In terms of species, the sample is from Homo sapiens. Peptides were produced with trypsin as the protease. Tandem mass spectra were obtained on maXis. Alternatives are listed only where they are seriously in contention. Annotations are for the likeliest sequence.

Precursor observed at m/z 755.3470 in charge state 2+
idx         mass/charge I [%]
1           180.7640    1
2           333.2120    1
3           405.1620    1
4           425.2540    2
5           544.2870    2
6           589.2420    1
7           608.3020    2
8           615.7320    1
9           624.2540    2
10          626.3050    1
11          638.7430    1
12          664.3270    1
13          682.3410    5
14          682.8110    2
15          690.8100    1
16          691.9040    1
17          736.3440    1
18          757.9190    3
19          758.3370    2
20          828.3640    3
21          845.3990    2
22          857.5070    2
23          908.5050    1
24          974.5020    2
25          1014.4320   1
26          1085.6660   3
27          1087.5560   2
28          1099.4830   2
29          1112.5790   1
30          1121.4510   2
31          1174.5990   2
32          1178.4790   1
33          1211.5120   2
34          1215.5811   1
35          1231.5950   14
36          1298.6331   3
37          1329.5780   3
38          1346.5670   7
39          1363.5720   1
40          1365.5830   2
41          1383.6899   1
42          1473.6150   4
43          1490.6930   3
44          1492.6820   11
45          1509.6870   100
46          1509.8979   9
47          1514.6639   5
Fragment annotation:
1509.6870 p
1231.5950 y11
1346.5670 b12-NH3
682.3410 y6
828.3640 b7
1329.5780 y12-NH3
845.3990 y7
624.2540 b11-NH3(2+)
1087.5560 y9
589.2420 b10(2+)
1363.5720 b12
664.3270 y6-H2O
333.2120 y3
ID: YDGSNKYYADSVK, confident
PTMs: none
Calculated monoisotopic mass: 1508.6783 Da
Cleavages seen: 6 of 12
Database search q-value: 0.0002
Peptide ends: one end was not made by the enzyme
Order taken from the database: Y1-D2, G3-S4, N5-K6, Y8-D10, S11-V12